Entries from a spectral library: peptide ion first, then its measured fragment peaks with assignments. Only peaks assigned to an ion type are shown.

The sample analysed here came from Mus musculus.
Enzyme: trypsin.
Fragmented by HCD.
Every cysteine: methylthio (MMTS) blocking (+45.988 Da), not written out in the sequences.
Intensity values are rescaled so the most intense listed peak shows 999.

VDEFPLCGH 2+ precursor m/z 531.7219
m/z 84.0449 | intensity 63 | ann imm. E-H2O / m/z 86.0969 | intensity 768 | ann imm. L/I / m/z 102.0553 | intensity 169 | ann imm. E / m/z 110.0716 | intensity 150 | ann imm. H / m/z 120.0810 | intensity 487 | ann imm. F / m/z 156.0768 | intensity 314 | ann y1
m/z 183.1490 | intensity 92 | ann int(PL-CO) / m/z 187.1077 | intensity 333 | ann a2 / m/z 211.1440 | intensity 88 | ann int(PL) / m/z 213.0982 | intensity 302 | ann y2 / m/z 215.1026 | intensity 680 | ann b2 / m/z 217.0822 | intensity 27 | ann int(DE-CO)
m/z 245.0766 | intensity 209 | ann int(DE) / m/z 249.1232 | intensity 72 | ann int(EF-CO) / m/z 259.1081 | intensity 27 | ann int(EF-H2O) / m/z 277.1176 | intensity 25 | ann int(EF) / m/z 286.6193 | intensity 200 | ann y5²⁺ / m/z 316.1502 | intensity 34 | ann a3
m/z 326.1339 | intensity 30 | ann b3-H2O / m/z 344.0843 | intensity 19 | ann y3-H2O / m/z 344.1451 | intensity 403 | ann b3 / m/z 360.1533 | intensity 23 | ann y6²⁺ / m/z 362.0947 | intensity 431 | ann y3 / m/z 374.1683 | intensity 22 | ann int(EFP)
m/z 392.1440 | intensity 83 | ann int(DEF) / m/z 417.1617 | intensity 62 | ann int(PLCG) / m/z 475.1790 | intensity 142 | ann y4 / m/z 572.2327 | intensity 999 | ann y5 / m/z 719.3015 | intensity 165 | ann y6 / m/z 830.3291 | intensity 67 | ann y7-H2O
m/z 848.3436 | intensity 41 | ann y7 / m/z 963.3655 | intensity 100 | ann y8
Estimated confidence: very strong, 99%

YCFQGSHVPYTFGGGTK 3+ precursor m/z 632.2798
m/z 147.1130 | intensity 27 | ann y1 / m/z 233.1286 | intensity 42 | ann int(PY-CO) / m/z 237.1347 | intensity 23 | ann int(HV) / m/z 261.1236 | intensity 26 | ann int(PY) / m/z 276.1344 | intensity 49 | ann int(FQ) / m/z 282.1198 | intensity 84 | ann int(GSH)
m/z 285.0728 | intensity 368 | ann a2 / m/z 305.1820 | intensity 17 | ann y3 / m/z 313.0677 | intensity 156 | ann b2 / m/z 324.1668 | intensity 17 | ann int(SHV) / m/z 362.2039 | intensity 30 | ann y4 / m/z 381.1884 | intensity 68 | ann int(GSHV)
m/z 410.1783 | intensity 16 | ann int(QGSH) / m/z 419.2252 | intensity 96 | ann y5 / m/z 435.1574 | intensity 43 | ann b7²⁺ / m/z 455.2271 | intensity 30 | ann y9-H2O²⁺ / m/z 464.2316 | intensity 136 | ann y9²⁺ / m/z 566.2940 | intensity 96 | ann y6
m/z 582.2960 | intensity 17 | ann y11²⁺ / m/z 654.3229 | intensity 62 | ann y13²⁺ / m/z 667.3414 | intensity 170 | ann y7 / m/z 709.3467 | intensity 68 | ann y14-H2O²⁺ / m/z 709.8428 | intensity 125 | ann y14-NH3²⁺ / m/z 718.3528 | intensity 41 | ann y14²⁺
m/z 782.8812 | intensity 20 | ann y15-H2O²⁺ / m/z 783.3826 | intensity 28 | ann y15-H2O²⁺ 13C / m/z 791.8863 | intensity 296 | ann y15²⁺ / m/z 792.3877 | intensity 315 | ann y15²⁺ 13C / m/z 812.3878 | intensity 16 | ann y8-H2O / m/z 813.3831 | intensity 20 | ann y8-NH3
m/z 830.4043 | intensity 99 | ann y8 / m/z 841.3131 | intensity 37 | ann a7 / m/z 851.2964 | intensity 30 | ann b7-H2O / m/z 857.3804 | intensity 24 | ann y16-H2O²⁺ / m/z 857.8779 | intensity 36 | ann y16-NH3²⁺ / m/z 866.3849 | intensity 212 | ann y16²⁺
m/z 866.8865 | intensity 277 | ann y16²⁺ 13C / m/z 869.3075 | intensity 85 | ann b7 / m/z 909.4472 | intensity 61 | ann y9-H2O / m/z 927.4576 | intensity 999 | ann y9 / m/z 940.3808 | intensity 22 | ann a8 / m/z 968.3762 | intensity 58 | ann b8
m/z 1026.5261 | intensity 115 | ann y10 / m/z 1163.5857 | intensity 37 | ann y11 / m/z 1307.6381 | intensity 52 | ann y13
Estimated confidence: very strong, 99%